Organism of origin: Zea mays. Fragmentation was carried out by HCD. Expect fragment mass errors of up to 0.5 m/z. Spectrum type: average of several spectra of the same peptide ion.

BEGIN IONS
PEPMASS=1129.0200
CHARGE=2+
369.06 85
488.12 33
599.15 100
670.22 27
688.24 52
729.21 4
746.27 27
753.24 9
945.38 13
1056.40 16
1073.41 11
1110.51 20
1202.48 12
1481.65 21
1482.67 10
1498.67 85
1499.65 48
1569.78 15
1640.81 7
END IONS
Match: (+42.01)-ATTATEAAPAQEQQANGNGEQK - fairly confident
Mods: acetylation on the N-terminus; Chemical formula: C90H145N29O39; Calculated mass: 2256.0254 Da; Bonds covered: 8 of 21; Source protein: Caffeoyl-CoA O-methyltransferase 1 (CCOAOMT1, Q9XGD6); Position in protein: 2-23; Protein's organism: Zea mays; Order not shown by the fragments: A1-T5, P9-Q11, Q14-A15, N16-K22
Labelled peaks:
y(7) 746.27
y(9) 945.38
y(10) 1073.41
y(11) 1202.48
y(14) 1498.67
y(15) 1569.78
y(16) 1640.81
b(5) 488.12
b(7) 688.24
y(7)-NH3 729.21
y(10)-NH3 1056.40
y(14)-NH3 1481.65
b(4)-H2O 369.06
b(6)-H2O 599.15
b(7)-H2O 670.22
y(14)-NH3 M+1 1482.67
y(14) M+1 1499.65